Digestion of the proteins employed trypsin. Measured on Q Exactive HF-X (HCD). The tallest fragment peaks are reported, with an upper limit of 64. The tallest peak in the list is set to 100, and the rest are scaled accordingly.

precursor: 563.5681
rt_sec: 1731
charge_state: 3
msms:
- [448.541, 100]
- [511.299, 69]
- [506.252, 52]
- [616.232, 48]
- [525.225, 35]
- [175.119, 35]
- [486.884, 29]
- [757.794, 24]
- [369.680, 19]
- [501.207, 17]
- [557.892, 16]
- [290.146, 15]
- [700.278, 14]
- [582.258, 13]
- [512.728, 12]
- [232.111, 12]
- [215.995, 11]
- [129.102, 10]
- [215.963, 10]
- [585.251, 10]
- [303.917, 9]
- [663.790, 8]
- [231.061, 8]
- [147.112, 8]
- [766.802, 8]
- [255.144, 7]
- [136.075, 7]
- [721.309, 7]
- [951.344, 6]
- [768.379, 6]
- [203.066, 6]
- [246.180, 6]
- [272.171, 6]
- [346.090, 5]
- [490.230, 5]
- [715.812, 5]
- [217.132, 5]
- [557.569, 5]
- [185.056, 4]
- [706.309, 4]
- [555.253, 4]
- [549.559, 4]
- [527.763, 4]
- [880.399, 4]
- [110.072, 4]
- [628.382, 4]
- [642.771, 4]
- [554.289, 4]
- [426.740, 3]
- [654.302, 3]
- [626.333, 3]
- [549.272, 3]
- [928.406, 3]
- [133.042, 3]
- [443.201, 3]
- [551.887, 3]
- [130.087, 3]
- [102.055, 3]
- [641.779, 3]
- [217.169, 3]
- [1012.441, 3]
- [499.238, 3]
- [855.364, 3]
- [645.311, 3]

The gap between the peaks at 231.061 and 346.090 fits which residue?
Subtraction gives 115.029, which matches the residue mass of aspartate (D) (115.027).

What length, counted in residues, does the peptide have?
A total of 14 residues.

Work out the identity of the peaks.
* 102.055 = E immonium
* 136.075 = Y immonium
* 175.119 = y1
* 203.066 = a2
* 231.061 = b2
* 290.146 = y2
* 346.090 = b3
* 369.680 = y5(2+)
* 448.541 = y11(3+)
* 486.884 = y12(3+)
* 512.728 = y9(2+)
* 525.225 = y13(3+)
* 557.569 = p-H2O(3+)
* 557.892 = p-NH3(3+)
* 582.258 = y4
* 663.790 = y11-NH3(2+)
* 700.278 = b12(2+)
* 721.309 = y12-NH3(2+)
* 757.794 = b13(2+)
* 951.344 = b9

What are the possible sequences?
  DDDYRGGGDRYEDR (99%)